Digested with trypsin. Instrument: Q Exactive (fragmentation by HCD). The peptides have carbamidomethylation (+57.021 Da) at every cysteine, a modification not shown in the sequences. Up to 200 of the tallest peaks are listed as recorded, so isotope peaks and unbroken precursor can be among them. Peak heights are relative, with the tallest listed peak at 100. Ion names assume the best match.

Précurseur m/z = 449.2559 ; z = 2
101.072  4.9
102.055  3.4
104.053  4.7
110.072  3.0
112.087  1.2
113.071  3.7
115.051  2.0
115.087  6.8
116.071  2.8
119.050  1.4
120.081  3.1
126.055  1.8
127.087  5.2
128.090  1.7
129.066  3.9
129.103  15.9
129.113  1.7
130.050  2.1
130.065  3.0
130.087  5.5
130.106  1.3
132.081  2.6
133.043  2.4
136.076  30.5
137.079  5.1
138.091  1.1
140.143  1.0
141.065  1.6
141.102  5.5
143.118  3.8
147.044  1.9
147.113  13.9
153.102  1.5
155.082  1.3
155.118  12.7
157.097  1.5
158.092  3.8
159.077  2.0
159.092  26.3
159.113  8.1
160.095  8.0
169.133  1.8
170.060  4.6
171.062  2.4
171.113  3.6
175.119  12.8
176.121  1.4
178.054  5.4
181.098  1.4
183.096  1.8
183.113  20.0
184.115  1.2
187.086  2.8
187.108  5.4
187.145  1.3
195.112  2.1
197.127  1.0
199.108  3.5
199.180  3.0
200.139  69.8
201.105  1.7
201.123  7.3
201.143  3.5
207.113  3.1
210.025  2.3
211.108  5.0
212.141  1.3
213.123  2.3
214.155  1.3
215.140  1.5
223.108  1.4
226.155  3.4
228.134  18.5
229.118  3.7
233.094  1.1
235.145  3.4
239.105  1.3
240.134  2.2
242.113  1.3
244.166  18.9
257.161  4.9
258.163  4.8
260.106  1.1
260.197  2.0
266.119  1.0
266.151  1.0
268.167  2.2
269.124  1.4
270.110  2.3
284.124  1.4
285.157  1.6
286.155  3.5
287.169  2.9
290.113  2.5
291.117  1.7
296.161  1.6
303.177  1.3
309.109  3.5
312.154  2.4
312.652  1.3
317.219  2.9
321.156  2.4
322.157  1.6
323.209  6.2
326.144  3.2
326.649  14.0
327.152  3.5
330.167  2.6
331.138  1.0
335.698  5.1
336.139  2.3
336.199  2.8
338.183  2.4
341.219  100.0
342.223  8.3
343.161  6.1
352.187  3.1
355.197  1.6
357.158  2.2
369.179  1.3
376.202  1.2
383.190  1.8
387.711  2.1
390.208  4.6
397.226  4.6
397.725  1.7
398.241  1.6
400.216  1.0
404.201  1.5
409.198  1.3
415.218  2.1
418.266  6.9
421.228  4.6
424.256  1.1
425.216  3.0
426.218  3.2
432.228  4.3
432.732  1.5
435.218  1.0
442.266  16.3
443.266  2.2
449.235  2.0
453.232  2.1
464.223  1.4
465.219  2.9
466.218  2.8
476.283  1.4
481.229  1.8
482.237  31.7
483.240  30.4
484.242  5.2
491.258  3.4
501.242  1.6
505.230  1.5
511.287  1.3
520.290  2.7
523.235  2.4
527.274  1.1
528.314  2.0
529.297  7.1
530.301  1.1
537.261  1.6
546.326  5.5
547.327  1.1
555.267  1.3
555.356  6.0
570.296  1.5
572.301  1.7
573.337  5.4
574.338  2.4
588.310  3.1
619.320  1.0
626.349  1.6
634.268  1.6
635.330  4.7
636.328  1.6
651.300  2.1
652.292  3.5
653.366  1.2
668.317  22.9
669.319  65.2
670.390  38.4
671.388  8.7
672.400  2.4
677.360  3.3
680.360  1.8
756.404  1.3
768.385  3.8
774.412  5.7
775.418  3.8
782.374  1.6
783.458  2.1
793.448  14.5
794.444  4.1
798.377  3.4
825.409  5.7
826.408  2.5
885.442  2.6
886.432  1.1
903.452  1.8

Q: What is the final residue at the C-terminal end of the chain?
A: Residue: lysine (K).

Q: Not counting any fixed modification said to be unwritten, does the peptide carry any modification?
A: Modifications to report: none.

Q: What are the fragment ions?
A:
* 147.113 = y1
* 244.166 = y2
* 341.219 = y3
* 442.266 = y4
* 555.356 = y5
* 783.458 = y7
* 228.134 = b2
* 343.161 = b3
* 129.103 = y1-H2O
* 130.087 = y1-NH3
* 226.155 = y2-H2O
* 323.209 = y3-H2O
* 424.256 = y4-H2O
* 213.123 = y4-NH3²⁺
* 211.108 = b2-NH3
* 200.139 = a2
* 296.161 = TPP internal
* 312.154 = DIT-H2O internal
* 330.167 = DIT internal
* 201.143 = a2+i
* 342.223 = y3+i
* 443.266 = y4+i

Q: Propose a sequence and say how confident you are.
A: {"NLDITPPK": "almost certain, 99%"}

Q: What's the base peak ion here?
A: The peak at m/z 341.219 belongs to y3, i.e. the last 3 residues (PPK), charge 1+.